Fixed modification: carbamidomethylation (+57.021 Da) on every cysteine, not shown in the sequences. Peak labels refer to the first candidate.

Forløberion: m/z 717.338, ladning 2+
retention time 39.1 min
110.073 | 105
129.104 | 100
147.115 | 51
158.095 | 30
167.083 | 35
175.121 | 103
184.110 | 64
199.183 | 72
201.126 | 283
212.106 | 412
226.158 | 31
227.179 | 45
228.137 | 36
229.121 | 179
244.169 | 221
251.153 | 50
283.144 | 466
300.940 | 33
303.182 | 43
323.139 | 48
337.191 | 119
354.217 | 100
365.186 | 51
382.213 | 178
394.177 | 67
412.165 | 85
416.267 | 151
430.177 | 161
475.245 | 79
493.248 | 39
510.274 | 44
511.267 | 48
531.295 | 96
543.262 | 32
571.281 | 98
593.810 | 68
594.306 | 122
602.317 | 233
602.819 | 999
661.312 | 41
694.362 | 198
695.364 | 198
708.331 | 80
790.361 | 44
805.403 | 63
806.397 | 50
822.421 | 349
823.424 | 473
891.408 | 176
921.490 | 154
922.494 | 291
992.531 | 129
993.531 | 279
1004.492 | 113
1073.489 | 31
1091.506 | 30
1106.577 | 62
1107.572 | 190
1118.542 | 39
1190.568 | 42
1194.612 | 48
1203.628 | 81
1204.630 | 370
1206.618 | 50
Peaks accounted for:
* 110.073 = imm H
* 158.095 = y1-NH3+
* 175.121 = y1+
* 412.165 = b3-H2O+
* 430.177 = b3+
* 475.245 = y3+
* 543.262 = b4+
* 571.281 = y9++
* 661.312 = y5+
* 708.331 = parent-H2O++
* 790.361 = y6+
* 891.408 = y7+
* 1004.492 = y8+
Suggested sequence: EYHLTEADWNR
Est. probability: 0.90
Mods: none
Chemical formula: C63H88N18O21
Calculated monoisotopic mass: 1432.6371 Da
Intensity explained: 13%
Backbone bonds with an ion: 7 of 10
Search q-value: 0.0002
Order not fixed by the main ion series: E1-Y2, A7-D8, W9-N10
Likely co-fragmented peptide: VEPNAVQYDLQR (2+, m/z 716.37): b2+ 229.121, y2+ 303.182, y3+ 416.267, y4+ 531.295, y5+ 694.362, y6+ 822.421, y7+ 921.490, y8+ 992.531, y9+ 1106.577, y10+ 1203.628

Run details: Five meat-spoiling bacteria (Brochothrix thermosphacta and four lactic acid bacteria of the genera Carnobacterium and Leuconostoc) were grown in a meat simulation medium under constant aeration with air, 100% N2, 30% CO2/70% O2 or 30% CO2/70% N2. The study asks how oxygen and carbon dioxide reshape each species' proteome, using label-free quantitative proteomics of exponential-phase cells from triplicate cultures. Sample details: material: bacterial cells; medium: meat simulation medium; time: exponential growth phase. Cleavage enzyme: trypsin. Which instrument and fragmentation? Q Exactive HF-X and HCD.